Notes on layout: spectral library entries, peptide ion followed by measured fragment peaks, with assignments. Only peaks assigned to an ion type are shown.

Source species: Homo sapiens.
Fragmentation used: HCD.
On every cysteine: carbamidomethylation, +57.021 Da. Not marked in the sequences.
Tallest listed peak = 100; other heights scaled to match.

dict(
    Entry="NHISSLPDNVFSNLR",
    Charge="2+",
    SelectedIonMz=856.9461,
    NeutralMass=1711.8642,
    mz_values=[110.072, 120.082, 175.120, 223.156, 224.116, 235.084, 235.107, 251.151, 252.111, 347.185, 348.167, 365.195, 434.218, 435.202, 452.229, 521.250, 539.261, 634.334, 636.349, 652.348, 735.424, 791.421, 849.462, 964.493, 1061.544, 1174.633, 1261.658, 1330.690, 1348.698, 1461.778],
    intensity_values=[9, 11, 2, 2, 2, 64, 3, 5, 100, 14, 12, 42, 5, 8, 7, 10, 3, 10, 3, 5, 2, 2, 35, 2, 90, 12, 19, 3, 54, 21],
    label=["Imm-H", "Imm-F", "y1", "internal HI-CO", "a2", "b2-NH3", "internal FS", "internal HI", "b2", "b3-H2O", "b3-NH3", "b3", "b4-H2O", "b4-NH3", "b4", "b5-H2O", "b5", "b6-H2O", "y5", "b6", "y6", "y14-NH3^2", "y7", "y8", "y9", "y10", "y11", "y12-H2O", "y12", "y13"]
)
Est. probability: 99%

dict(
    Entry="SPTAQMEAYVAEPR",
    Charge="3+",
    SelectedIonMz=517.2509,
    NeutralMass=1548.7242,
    mz_values=[136.076, 171.113, 175.120, 207.113, 235.109, 255.146, 261.092, 270.145, 272.173, 339.169, 398.206, 401.215, 467.228, 472.253, 485.237, 571.322, 616.277, 727.310, 734.386, 745.319, 798.344, 805.422, 816.358, 961.408, 979.421],
    intensity_values=[76, 6, 12, 7, 5, 15, 4, 3, 86, 4, 9, 12, 6, 100, 17, 59, 11, 4, 26, 14, 10, 14, 25, 4, 8],
    label=["Imm-Y", "internal VA", "y1", "internal AY-CO", "internal AY", "y2-NH3", "internal ME", "internal PTA", "y2", "b4-H2O", "internal PTAQ", "y3", "b5-H2O", "y4", "b5", "y5", "b6", "b7-H2O", "y6", "b7", "b8-H2O", "y7", "b8", "b9-H2O", "b9"]
)
Est. probability: 99%

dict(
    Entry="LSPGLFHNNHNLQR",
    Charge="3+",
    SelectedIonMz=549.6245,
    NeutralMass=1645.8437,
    mz_values=[110.072, 120.082, 127.087, 155.082, 173.130, 175.120, 201.124, 252.110, 257.142, 268.167, 285.136, 303.180, 366.155, 415.236, 416.261, 482.919, 508.249, 516.759, 530.307, 552.295, 581.786, 582.286, 590.294, 638.328, 646.839, 666.338, 666.838, 667.367, 675.347, 715.360, 723.873, 764.378, 781.413, 878.428, 895.451, 1015.478, 1032.509, 1179.571],
    intensity_values=[51, 27, 11, 83, 68, 57, 39, 19, 6, 51, 34, 21, 7, 7, 34, 79, 39, 66, 93, 21, 7, 8, 53, 19, 28, 11, 43, 74, 74, 9, 65, 22, 51, 27, 100, 7, 47, 6],
    label=["Imm-H", "Imm-F", "internal PG-CO", "internal PG", "a2", "y1", "b2", "internal HN", "y4-NH3^2", "internal PGL", "internal FH", "y2", "internal HNN", "internal PGLF", "y3", "y12^3", "y8-NH3^2", "y8^2", "y4", "internal PGLFH", "y9-NH3^2", "y9-NH3^2+i", "y9^2", "y10-NH3^2", "y10^2", "internal PGLFHN", "y11-NH3^2", "y5", "y11^2", "y12-NH3^2", "y12^2", "y6-NH3", "y6", "y7-NH3", "y7", "y8-NH3", "y8", "y9"]
)
Est. probability: 99%

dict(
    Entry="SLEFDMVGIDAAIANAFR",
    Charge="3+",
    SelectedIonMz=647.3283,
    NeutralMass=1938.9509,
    mz_values=[120.082, 143.119, 157.134, 159.077, 171.114, 173.129, 175.120, 185.129, 187.072, 201.124, 229.120, 231.116, 258.110, 263.104, 286.141, 305.163, 312.156, 322.189, 330.168, 357.179, 374.136, 385.211, 392.148, 393.226, 394.147, 477.236, 490.241, 507.270, 561.283, 574.256, 578.308, 592.268, 674.365, 691.393, 705.290, 723.305, 762.430, 804.362, 822.373, 833.472, 861.389, 879.399, 948.493, 974.470, 992.485, 1061.575, 1107.505, 1118.607, 1178.542, 1249.584],
    intensity_values=[5, 7, 5, 3, 5, 44, 9, 5, 5, 23, 3, 2, 4, 2, 10, 3, 2, 14, 10, 3, 3, 6, 2, 9, 3, 2, 4, 50, 5, 6, 100, 5, 3, 55, 6, 7, 30, 5, 9, 10, 4, 9, 20, 1, 2, 2, 7, 8, 3, 4],
    label=["Imm-F", "internal GI-CO", "internal AI-CO", "internal DA-CO", "internal GI", "a2", "y1", "internal AI", "internal DA", "b2", "internal ID", "internal MV", "internal DAA", "internal FD", "internal GID", "y2-NH3", "b3-H2O", "y2", "b3", "internal GIDA", "internal EFD-H2O", "internal VGID", "internal EFD", "y3", "internal FDM", "b4", "y4-NH3", "y4", "y5-NH3", "b5-H2O", "y5", "b5", "y6-NH3", "y6", "b6-H2O", "b6", "y7", "b7-H2O", "b7", "y8", "b8-H2O", "b8", "y9", "b9-H2O", "b9", "y10", "b10", "y11", "b11", "b12"]
)
Est. probability: 99%